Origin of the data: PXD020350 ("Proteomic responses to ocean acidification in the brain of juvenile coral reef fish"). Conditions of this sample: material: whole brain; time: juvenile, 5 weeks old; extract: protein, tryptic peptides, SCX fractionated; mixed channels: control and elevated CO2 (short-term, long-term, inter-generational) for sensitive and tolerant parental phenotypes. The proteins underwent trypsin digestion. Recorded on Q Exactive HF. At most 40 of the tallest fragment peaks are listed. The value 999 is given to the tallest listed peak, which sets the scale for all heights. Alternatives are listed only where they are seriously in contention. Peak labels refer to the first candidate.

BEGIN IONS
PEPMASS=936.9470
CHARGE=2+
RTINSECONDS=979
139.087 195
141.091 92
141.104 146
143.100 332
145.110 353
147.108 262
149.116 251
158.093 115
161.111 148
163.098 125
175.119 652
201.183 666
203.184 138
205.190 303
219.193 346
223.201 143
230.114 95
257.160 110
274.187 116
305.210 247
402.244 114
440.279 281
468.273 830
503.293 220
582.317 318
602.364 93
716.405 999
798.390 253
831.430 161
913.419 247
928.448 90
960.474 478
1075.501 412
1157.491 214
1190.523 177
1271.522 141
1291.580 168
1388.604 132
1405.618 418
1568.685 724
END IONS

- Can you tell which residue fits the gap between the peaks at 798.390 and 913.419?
  The gap amounts to 115.029; the matching residue is aspartate (D) at residue mass 115.027.

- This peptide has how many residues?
  Its length is 13 residues.

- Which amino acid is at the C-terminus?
  Arginine [R].

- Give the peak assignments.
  {"158.093": "y1-NH3", "175.119": "y1", "230.114": "internal TQ", "257.160": "y2-NH3", "274.187": "y2", "305.210": "cleaved tag", "402.244": "y3", "440.279": "a1", "468.273": "b1", "503.293": "y4", "582.317": "b2", "602.364": "y5", "716.405": "y6", "798.390": "b4", "831.430": "y7", "913.419": "b5", "960.474": "y8", "1075.501": "y9", "1157.491": "b7", "1190.523": "y10", "1271.522": "b8", "1291.580": "y11", "1388.604": "y12-NH3", "1405.618": "y12"}

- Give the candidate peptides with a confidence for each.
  {"[iTRAQ8plex]-YNTDDEDNVTQVR": "very strong, 99%"}

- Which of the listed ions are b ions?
  b1, b2, b4, b5, b7 and b8.